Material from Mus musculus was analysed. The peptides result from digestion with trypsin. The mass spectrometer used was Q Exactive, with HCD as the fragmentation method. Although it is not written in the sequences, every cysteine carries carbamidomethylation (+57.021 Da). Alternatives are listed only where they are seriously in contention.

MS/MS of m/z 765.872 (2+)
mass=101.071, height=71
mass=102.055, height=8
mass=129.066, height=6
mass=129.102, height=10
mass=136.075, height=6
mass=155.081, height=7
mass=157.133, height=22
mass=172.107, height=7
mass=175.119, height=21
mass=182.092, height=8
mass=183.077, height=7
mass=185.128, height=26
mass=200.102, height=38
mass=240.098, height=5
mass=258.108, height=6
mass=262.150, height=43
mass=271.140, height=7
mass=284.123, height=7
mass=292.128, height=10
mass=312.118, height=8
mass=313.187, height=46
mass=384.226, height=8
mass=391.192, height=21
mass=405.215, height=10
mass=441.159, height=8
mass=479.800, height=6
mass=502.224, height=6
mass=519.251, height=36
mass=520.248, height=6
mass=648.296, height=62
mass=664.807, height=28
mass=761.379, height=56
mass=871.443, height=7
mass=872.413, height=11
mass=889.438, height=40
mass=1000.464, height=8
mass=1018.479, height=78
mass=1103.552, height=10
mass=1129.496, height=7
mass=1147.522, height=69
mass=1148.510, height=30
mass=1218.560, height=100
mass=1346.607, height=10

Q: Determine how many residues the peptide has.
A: Its length is 13 residues.

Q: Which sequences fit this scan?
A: LAQAEEQLEQESR
P(correct): 0.99

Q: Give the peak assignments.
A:
mz,ion
175.12,y1
262.15,y2
391.19,y3
519.25,y4
648.30,y5
761.38,y6
889.44,y7
1018.48,y8
1147.52,y9
1218.56,y10
1346.61,y11
185.13,b2
313.19,b3
384.23,b4
502.22,y4-NH3
872.41,y7-NH3
1000.46,y8-H2O
664.81,y11-H2O 2+
157.13,a2
172.11,internal AQ-CO
200.10,internal AQ
240.10,internal EQ-H2O
258.11,internal EQ
271.14,internal AQA
101.07,imm(Q)
102.06,imm(E)

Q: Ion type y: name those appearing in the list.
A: y1, y2, y3, y4, y5, y6, y7, y8, y9, y10 and y11.

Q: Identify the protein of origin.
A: Myosin-14 (Myh14, Q6URW6), residues 1844 to 1856.

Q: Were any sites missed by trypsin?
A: No, none.